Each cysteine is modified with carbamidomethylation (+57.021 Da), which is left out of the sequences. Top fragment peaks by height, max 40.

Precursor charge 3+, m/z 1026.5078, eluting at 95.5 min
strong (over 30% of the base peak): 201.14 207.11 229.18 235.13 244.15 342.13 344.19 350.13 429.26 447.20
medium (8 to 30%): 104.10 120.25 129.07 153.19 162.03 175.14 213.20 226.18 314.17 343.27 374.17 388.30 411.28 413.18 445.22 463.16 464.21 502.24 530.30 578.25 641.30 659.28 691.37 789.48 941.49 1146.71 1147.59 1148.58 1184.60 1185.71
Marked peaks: {"y2": 244.15, "y3": 343.27, "y7": 789.48, "y11": 1184.60, "b2": 235.13, "b3": 350.13, "b4": 447.20, "b5": 578.25, "b6": 691.37, "y1-H2O": 129.07, "y2-H2O": 226.18, "b4-H2O": 429.26, "a2": 207.11, "imm M": 104.10, "y11 isotope": 1185.71}
Top hit: SFDPMISETLVEVMNAEGPQLHTHAVPK
Certainty: 0.90
Modified residues: none
Elemental formula: C135H213N35O43S2
Matched intensity: 45%
Cleavages seen: 9 of 27
Residues whose order the peaks leave open: S1-F2, S7-E17, G18-L21, H22-A25, P27-K28

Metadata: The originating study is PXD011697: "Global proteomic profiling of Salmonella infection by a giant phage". The biological source of the sample is Salmonella phage SPN3US. Conditions of this sample: material: cells; medium: M9CA medium with glucose. Digestion enzyme: trypsin. Acquired on Orbitrap Fusion Lumos. Fragment masses are of low resolution, good to about 0.5 m/z.